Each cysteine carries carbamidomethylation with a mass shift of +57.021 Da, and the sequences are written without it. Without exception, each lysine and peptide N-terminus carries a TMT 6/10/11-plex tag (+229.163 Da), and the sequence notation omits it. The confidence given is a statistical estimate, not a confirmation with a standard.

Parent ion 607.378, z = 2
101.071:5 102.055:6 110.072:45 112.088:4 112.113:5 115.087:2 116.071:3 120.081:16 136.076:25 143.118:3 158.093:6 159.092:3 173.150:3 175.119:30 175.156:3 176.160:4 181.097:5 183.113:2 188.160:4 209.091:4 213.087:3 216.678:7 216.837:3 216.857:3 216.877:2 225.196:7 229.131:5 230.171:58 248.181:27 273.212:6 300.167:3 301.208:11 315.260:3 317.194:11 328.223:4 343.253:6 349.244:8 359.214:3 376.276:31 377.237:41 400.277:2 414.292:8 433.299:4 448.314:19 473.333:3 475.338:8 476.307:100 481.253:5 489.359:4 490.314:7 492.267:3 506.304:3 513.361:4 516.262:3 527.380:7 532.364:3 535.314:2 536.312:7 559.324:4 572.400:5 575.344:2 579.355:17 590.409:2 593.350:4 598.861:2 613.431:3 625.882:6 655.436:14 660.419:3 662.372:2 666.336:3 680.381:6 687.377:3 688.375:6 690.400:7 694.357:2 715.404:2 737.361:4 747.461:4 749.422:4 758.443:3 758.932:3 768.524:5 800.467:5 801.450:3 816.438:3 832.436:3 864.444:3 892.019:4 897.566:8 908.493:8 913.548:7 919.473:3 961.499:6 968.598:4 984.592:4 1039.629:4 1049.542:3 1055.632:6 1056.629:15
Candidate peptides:
- ALLQLEAAR	0.99
Modifications: only the fixed ones
Molecular formula: C51[13C]4H97N14[15N]O15
Calculated mass: 1212.7393 Da
Cleavages seen: 8 of 8
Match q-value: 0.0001
Source protein: Uncharacterized protein RGD1309263_predicted (Tmco6, A6J328)
Position in protein: 122-130
Observed mass: 1212.741 Da
Explained peaks:
imm. Q	101.071
imm. E	102.055
imm. R-NH3	112.088
y1-NH3	158.093
y1	175.119
y2-NH3	229.131
tag ion	230.171
a1	273.212
y3-NH3	300.167
b1	301.208
y3	317.194
b2	414.292
b3	527.380
y5	559.324
precursor-NH3^2+	598.861
b4	655.436
y6	687.377
b5	768.524
y7	800.467
b6	897.566
y8	913.548
b7	968.598
b8	1039.629

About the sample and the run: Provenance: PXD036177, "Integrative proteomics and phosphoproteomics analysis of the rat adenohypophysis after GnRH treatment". The sample originates from Rattus norvegicus. Sample details: material: adenohypophysis; multiplexed conditions: negative control and GnRH (gonadorelin) treated. The protein sample was treated with trypsin for digestion. Fragmentation: HCD; instrument: Q Exactive HF.